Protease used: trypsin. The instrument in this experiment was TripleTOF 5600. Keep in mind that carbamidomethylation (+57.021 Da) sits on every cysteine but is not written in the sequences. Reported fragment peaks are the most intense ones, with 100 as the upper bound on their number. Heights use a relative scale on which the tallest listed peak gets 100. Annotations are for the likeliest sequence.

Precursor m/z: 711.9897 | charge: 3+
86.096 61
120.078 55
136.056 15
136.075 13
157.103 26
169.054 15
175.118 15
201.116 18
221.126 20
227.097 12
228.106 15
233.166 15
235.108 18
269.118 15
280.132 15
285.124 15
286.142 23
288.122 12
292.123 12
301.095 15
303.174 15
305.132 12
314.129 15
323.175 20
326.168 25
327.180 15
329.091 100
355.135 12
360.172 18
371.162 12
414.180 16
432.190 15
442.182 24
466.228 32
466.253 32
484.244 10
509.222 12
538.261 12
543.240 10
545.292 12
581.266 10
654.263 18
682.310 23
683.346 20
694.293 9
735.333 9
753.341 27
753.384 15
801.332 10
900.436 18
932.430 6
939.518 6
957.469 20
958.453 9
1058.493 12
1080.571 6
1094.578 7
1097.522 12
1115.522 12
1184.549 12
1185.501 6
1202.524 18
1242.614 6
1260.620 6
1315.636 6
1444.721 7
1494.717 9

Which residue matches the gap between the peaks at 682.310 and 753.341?
Gap 71.031: alanine (A), residue mass 71.037.

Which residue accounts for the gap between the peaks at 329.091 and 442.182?
The residue mass of leucine or isoleucine (L/I) is 113.084, which matches the gap of 113.091.

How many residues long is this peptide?
19 residues in total.

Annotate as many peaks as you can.
175.118 [y1]; 303.174 [y2]; 581.266 [y4]; 682.310 [y5]; 753.341 [y6]; 900.436 [y7]; 1058.493 [y9]; 1115.522 [y10]; 1202.524 [y11]; 1315.636 [y12]; 329.091 [b3]; 442.182 [b4]; 932.430 [b8]; 735.333 [y6-H2O]; 1097.522 [y10-H2O]; 1184.549 [y11-H2O]; 1185.501 [y11-NH3]; 654.263 [b6-H2O]; 801.332 [b7-H2O]; 301.095 [a3]; 414.180 [a4]; 86.096 [L/I immonium]; 120.078 [F immonium]; 136.075 [Y immonium]

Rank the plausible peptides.
(pyro)-QGCIETFISGTGFATDYQR, 99%

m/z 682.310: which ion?
m/z 682.310 is labelled y5, which refers to the last 5 residues (TDYQR), charge 1+.

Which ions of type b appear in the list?
b3, b4 and b8.